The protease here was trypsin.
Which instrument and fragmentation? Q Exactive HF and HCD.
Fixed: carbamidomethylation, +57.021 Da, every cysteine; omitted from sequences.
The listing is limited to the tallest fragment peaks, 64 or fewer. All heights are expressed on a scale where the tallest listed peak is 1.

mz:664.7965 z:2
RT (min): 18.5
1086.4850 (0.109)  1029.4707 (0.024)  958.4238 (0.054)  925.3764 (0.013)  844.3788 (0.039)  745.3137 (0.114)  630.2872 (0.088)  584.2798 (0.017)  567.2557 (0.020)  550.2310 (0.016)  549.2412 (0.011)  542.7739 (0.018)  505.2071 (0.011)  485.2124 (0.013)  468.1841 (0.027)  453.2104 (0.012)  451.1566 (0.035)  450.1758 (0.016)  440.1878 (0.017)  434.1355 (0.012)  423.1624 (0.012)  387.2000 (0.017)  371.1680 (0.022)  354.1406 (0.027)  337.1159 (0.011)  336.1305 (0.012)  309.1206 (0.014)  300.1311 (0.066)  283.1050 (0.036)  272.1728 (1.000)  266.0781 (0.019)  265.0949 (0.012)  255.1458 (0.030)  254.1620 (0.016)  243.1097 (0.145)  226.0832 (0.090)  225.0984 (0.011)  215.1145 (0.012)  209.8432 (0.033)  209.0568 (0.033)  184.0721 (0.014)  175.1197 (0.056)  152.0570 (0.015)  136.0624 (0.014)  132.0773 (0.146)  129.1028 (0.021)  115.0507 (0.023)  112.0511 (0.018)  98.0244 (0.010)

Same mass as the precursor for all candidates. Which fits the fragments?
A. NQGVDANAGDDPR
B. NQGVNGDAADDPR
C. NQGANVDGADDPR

Answer: C (NQGANVDGADDPR). Matches among the b and y ions: 8 for A, 7 for B and 14 for C.

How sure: 0.99
Labelled peaks: y2 at 272.17, b2 at 243.11, y7 at 745.31, y11 at 1086.49, b2-NH3 at 226.08, y6 at 630.29, b3 at 300.13, y1 at 175.12, y9 at 958.42, y8 at 844.38, b3-NH3 at 283.11, y2-NH3 at 255.15, b4-NH3 at 354.14, b5-NH3 at 468.18, y10 at 1029.47, b4 at 371.17, b6-NH3 at 567.26, b6 at 584.28, y3 at 387.20, y2-H2O at 254.16, b5 at 485.21, b10-NH3 at 925.38, a2 at 215.11, b2-H2O at 225.10